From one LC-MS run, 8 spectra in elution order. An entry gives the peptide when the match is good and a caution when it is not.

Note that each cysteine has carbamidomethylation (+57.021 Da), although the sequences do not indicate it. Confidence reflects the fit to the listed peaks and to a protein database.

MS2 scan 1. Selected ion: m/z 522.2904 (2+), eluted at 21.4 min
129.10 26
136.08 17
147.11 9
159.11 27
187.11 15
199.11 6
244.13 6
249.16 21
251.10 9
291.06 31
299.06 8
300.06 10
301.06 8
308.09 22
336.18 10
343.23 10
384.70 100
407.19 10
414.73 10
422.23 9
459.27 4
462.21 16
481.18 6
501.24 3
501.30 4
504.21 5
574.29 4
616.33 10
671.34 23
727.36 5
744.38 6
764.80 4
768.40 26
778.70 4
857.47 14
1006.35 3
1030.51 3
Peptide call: SVLQDGTPVK (confidence 99%)
Modifications: none
Intensity explained: 25%
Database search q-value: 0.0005
Ion assignments: 147.11 -> y(1), 343.23 -> y(3), 501.30 -> y(5), 616.33 -> y(6), 744.38 -> y(7), 857.47 -> y(8), 187.11 -> b(2), 129.10 -> y(1)-H2O, 727.36 -> y(7)-NH3, 159.11 -> a(2)

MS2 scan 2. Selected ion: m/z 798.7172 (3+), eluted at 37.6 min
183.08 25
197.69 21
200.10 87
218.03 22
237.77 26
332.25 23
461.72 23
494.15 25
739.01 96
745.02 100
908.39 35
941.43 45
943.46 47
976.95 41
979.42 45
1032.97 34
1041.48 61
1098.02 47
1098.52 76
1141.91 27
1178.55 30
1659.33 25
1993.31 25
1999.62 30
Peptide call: AQIEAGADFAEIAKANSTCPSSR (confidence 90%)
Modifications: only the fixed ones
Intensity explained: 48%
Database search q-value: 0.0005
Ion assignments: 908.39 -> y(8), 979.42 -> y(9), 1178.55 -> y(11), 941.43 -> y(18)++, 976.95 -> y(19)++, 1041.48 -> y(20)++, 1098.02 -> y(21)++, 200.10 -> b(2), 183.08 -> b(2)-NH3, 1098.52 -> y(21)++ 13C

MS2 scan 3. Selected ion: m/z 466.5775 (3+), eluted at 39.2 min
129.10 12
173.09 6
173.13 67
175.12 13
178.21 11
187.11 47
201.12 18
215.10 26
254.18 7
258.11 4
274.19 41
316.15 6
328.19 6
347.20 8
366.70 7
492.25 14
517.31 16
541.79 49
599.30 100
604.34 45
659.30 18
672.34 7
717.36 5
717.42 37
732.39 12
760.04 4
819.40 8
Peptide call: SLDVFFGRETAR (confidence 90%)
Modifications: none
Intensity explained: 63%
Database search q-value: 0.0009
Ion assignments: 175.12 -> y(1), 347.20 -> y(3), 492.25 -> y(8)++, 541.79 -> y(9)++, 599.30 -> y(10)++, 201.12 -> b(2), 316.15 -> b(3), 672.34 -> y(6)-NH3, 819.40 -> y(7)-NH3, 173.13 -> a(2), 173.09 -> internal TA, 187.11 -> internal DV-CO, 215.10 -> internal DV, 328.19 -> internal LDV

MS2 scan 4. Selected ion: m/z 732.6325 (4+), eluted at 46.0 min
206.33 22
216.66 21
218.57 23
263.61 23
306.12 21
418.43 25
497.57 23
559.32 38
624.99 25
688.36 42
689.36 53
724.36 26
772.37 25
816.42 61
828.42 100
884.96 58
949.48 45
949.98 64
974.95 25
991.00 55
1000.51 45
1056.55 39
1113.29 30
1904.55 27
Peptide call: RSVLEAENSAEREALLETLQEGQQVK (confidence 60%); or other (confidence 40%)
Ion assignments: 559.32 -> y(5), 688.36 -> y(6), 816.42 -> y(7), 828.42 -> b(15)++, 884.96 -> b(16)++, 949.48 -> b(17)++, 1056.55 -> b(19)++, 991.00 -> b(18)-H2O++, 949.98 -> b(17)++ 13C

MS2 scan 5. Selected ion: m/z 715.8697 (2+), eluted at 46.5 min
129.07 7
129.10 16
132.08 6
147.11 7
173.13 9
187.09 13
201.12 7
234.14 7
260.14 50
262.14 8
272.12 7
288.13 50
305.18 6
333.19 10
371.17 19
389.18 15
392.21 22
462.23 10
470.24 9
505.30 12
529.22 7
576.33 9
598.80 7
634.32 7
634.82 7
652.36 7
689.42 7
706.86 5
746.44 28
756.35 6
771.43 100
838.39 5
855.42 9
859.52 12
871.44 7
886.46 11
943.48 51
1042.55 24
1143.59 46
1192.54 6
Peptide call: DPNIGCVVLTGSAK (confidence 90%)
Modifications: only the fixed ones
Intensity explained: 8%
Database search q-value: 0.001
Ion assignments: 147.11 -> y(1), 305.18 -> y(3), 576.33 -> y(6), 129.10 -> y(1)-H2O, 201.12 -> y(2)-NH3, 706.86 -> p-H2O++
Probably mixed in: KHIYTNGGIETALGLALSASK, 3+, precursor 715.40. Ions: 234.14 -> y(2), 392.21 -> y(4), 505.30 -> y(5), 689.42 -> y(7), 746.44 -> y(8), 859.52 -> y(9), 871.44 -> b(8)

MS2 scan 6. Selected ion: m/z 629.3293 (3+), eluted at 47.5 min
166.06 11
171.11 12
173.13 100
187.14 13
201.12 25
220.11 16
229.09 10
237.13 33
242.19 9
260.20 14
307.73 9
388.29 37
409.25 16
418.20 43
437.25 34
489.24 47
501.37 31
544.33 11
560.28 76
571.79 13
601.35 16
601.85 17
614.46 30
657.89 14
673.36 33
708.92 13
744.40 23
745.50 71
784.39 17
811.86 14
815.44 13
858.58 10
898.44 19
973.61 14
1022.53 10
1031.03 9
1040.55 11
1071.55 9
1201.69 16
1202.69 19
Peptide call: VAVFTQGPAAEAALAAGADR (confidence 90%)
Modifications: none
Intensity explained: 28%
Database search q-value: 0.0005
Ion assignments: 418.20 -> y(4), 489.24 -> y(5), 560.28 -> y(6), 673.36 -> y(7), 744.40 -> y(8), 815.44 -> y(9), 171.11 -> b(2), 1071.55 -> b(11), 242.19 -> a(3)
Probably mixed in: SIVHPSYNSNTLNNDIMLIKLK, 4+, precursor 629.34. Ions: 201.12 -> b(2), 260.20 -> y(2), 388.29 -> y(3), 437.25 -> b(4), 501.37 -> y(4), 614.46 -> y(5), 745.50 -> y(6), 784.39 -> b(7), 858.58 -> y(7), 898.44 -> b(8), 973.61 -> y(8), 1201.69 -> y(10)

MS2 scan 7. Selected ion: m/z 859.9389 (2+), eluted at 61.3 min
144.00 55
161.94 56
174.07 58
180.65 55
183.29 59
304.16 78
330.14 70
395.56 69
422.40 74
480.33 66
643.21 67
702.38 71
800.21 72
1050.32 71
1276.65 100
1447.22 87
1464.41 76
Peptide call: SNQLFQEGLGLLDER (confidence 90%)
Modifications: none
Intensity explained: 27%
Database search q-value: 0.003
Ion assignments: 304.16 -> y(2), 702.38 -> y(6), 1276.65 -> y(11), 330.14 -> b(3)

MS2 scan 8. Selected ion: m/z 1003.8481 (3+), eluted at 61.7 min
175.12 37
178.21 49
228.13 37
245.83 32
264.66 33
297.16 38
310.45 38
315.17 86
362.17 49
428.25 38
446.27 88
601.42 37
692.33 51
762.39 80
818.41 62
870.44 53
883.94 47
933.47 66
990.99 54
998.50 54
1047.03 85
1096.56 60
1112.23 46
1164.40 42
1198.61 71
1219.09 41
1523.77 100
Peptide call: ISNLQDFVLNVDQPEVSLQHATDSALR (confidence 90%)
Modifications: none
Intensity explained: 74%
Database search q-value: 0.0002
Ion assignments: 175.12 -> y(1), 446.27 -> y(4), 870.44 -> y(8), 998.50 -> y(9), 1198.61 -> y(11), 1523.77 -> y(14), 762.39 -> y(14)++, 883.94 -> y(16)++, 933.47 -> y(17)++, 1047.03 -> y(19)++, 1096.56 -> y(20)++, 315.17 -> b(3), 428.25 -> b(4), 818.41 -> b(7), 1219.09 -> y(22)-NH3++, 297.16 -> b(3)-H2O, 228.13 -> internal NL, 362.17 -> internal DFV

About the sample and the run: Proteins were digested with trypsin. Measured on Orbitrap Fusion Lumos (HCD).